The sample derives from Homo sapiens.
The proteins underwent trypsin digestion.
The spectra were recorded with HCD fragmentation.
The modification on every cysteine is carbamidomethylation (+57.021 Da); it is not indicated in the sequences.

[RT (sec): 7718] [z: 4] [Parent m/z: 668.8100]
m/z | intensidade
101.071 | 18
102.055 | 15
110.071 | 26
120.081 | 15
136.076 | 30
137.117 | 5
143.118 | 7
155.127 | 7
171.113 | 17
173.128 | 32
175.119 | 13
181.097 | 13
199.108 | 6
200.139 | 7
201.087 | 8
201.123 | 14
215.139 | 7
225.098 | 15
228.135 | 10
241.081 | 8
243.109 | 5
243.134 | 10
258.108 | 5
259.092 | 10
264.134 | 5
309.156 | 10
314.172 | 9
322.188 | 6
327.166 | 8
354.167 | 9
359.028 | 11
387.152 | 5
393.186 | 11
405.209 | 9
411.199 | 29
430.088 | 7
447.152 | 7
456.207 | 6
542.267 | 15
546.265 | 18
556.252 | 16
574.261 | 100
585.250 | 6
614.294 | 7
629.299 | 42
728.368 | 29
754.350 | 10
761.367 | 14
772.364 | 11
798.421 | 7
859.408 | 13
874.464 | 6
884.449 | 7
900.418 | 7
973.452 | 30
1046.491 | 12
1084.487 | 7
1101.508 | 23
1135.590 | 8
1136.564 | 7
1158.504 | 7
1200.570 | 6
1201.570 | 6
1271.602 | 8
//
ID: HSSVYPTQEELEAVQNMVSHTER isolated at M+1 [high]
Formula: C112H175N33O41S
Calculated monoisotopic mass: 2670.2344 Da
Bond coverage: 15 of 22
Order taken from the database: H1-S2, S3-V4, P6-T7, L11-A13, T21-E22
Peak annotations: 574.26 (b5+); 629.30 (y5+); 136.08 (immonium Y); 973.45 (y8+); 728.37 (y6+); 411.20 (b4+); 110.07 (immonium H); 1101.51 (y9+); 101.07 (immonium Q); 546.27 (a5+); 171.11 (int. AV); 556.25 (b5-H2O+); 102.06 (immonium E); 542.27 (y4+); 225.10 (b2+); 859.41 (y7+); 175.12 (y1+); 181.10 (int. PT-H2O); 393.19 (b4-H2O+); 772.36 (b7+); 259.09 (int. EE); 243.13 (int. EL); 228.14 (int. VQ); 754.35 (y19+++); 309.16 (int. PTQ-H2O); 314.17 (int. LEA); 405.21 (y3+); 241.08 (int. EE-H2O); 327.17 (int. PTQ); 201.09 (int. EA); 1158.50 (b10+); 143.12 (int. AV-CO); 215.14 (int. EL-CO); 200.14 (int. VQ-CO); 900.42 (b8+); 1084.49 (y9-NH3+); 585.25 (int. PTQEE); 199.11 (int. PT); 1201.57 (y10+ 13C); 1200.57 (y10+); 456.21 (int. PTQE); 258.11 (int. QE); 243.11 (int. QN); 387.15 (int. QEE)